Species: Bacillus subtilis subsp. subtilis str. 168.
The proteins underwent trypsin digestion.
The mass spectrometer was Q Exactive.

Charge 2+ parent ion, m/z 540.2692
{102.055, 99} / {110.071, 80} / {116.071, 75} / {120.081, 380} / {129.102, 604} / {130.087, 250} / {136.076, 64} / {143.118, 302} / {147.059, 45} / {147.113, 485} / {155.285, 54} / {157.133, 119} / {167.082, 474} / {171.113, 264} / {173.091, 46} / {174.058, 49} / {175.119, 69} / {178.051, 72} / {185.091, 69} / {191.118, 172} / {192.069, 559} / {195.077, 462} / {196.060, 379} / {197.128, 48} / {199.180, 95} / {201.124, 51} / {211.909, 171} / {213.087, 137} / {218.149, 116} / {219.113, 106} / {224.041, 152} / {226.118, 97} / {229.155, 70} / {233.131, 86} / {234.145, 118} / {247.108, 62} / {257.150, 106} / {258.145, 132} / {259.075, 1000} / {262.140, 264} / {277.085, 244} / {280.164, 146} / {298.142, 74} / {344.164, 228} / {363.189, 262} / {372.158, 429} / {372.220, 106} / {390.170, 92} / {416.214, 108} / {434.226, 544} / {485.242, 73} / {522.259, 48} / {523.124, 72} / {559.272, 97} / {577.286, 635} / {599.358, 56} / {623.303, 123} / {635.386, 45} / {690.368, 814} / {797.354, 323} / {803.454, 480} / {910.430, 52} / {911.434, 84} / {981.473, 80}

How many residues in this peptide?
Its length is 9 residues.

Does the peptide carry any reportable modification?
Yes, list oxidation on M2 and methylation on E5.

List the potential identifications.
#1 EM[+15.9949]ILE[+14.0157]ATDK (0.90)

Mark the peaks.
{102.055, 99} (a1) / {110.071, 80} (unknown) / {116.071, 75} (unknown) / {120.081, 380} (unknown) / {129.102, 604} (y1-H2O) / {130.087, 250} (y1-NH3) / {136.076, 64} (unknown) / {143.118, 302} (unknown) / {147.059, 45} (unknown) / {147.113, 485} (y1) / {155.285, 54} (unknown) / {157.133, 119} (unknown) / {167.082, 474} (unknown) / {171.113, 264} (unknown) / {173.091, 46} (int AT) / {174.058, 49} (unknown) / {175.119, 69} (unknown) / {178.051, 72} (unknown) / {185.091, 69} (unknown) / {191.118, 172} (unknown) / {192.069, 559} (unknown) / {195.077, 462} (unknown) / {196.060, 379} (unknown) / {197.128, 48} (unknown) / {199.180, 95} (unknown) / {201.124, 51} (unknown) / {211.909, 171} (unknown) / {213.087, 137} (b2-CH4SO) / {218.149, 116} (unknown) / {219.113, 106} (unknown) / {224.041, 152} (unknown) / {226.118, 97} (unknown) / {229.155, 70} (int LE[+14.0157]-CO) / {233.131, 86} (unknown) / {234.145, 118} (unknown) / {247.108, 62} (unknown) / {257.150, 106} (int LE[+14.0157]) / {258.145, 132} (unknown) / {259.075, 1000} (b2-H2O) / {262.140, 264} (y2) / {277.085, 244} (b2) / {280.164, 146} (unknown) / {298.142, 74} (unknown) / {344.164, 228} (unknown) / {363.189, 262} (y3) / {372.158, 429} (b3-H2O) / {372.220, 106} (unknown) / {390.170, 92} (b3) / {416.214, 108} (y4-H2O) / {434.226, 544} (y4) / {485.242, 73} (b4-H2O) / {522.259, 48} (unknown) / {523.124, 72} (unknown) / {559.272, 97} (y5-H2O) / {577.286, 635} (y5) / {599.358, 56} (unknown) / {623.303, 123} (unknown) / {635.386, 45} (unknown) / {690.368, 814} (y6) / {797.354, 323} (unknown) / {803.454, 480} (y7) / {910.430, 52} (unknown) / {911.434, 84} (unknown) / {981.473, 80} (unknown)

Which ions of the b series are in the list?
b2 and b3.

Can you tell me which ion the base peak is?
At m/z 259.075 the ion is b2-H2O, which denotes the first 2 residues (EM), charge 1+ after loss of water.

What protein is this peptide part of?
Fumarate hydratase class II (fumC, P07343), residues 211 to 219.

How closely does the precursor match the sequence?
The deviation from the calculated m/z of 540.2681 is +2.1 ppm.